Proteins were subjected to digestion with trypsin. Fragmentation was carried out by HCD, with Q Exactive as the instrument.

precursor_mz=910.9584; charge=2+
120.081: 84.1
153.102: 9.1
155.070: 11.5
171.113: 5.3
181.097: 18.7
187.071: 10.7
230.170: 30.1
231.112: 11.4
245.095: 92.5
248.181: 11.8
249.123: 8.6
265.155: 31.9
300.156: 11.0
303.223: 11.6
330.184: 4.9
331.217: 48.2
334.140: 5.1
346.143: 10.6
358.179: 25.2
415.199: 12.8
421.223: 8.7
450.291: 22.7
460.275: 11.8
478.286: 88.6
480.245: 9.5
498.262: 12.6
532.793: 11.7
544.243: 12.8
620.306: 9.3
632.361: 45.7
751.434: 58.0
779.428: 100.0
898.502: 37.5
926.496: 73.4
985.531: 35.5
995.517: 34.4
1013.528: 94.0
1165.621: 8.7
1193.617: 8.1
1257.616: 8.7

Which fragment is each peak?
265.155 y2, 331.217 b1, 478.286 b2, 632.361 b4, 779.428 b5, 926.496 b6, 1013.528 b7, 1257.616 b9, 460.275 b2-H2O, 995.517 b7-H2O, 1193.617 b9-CH4SO, 303.223 a1, 450.291 a2, 751.434 a5, 898.502 a6, 985.531 a7, 171.113 int LG, 187.071 int GE, 245.095 int PM(ox), 300.156 int LGE, 334.140 int GEF, 358.179 int PM(ox)L, 415.199 int PM(ox)LG, 544.243 int PM(ox)LGE, 120.081 imm(F), 230.170 tag ion

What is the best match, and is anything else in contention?
(tmt)-TFPGFFSPM(ox)LGEFV
Assignment confidence: very likely, 85%
Alternative assignments: (tmt)-TFPGFFSP(ox)MLGEFV [long shot, 15%]
The doubt is over which residue is modified.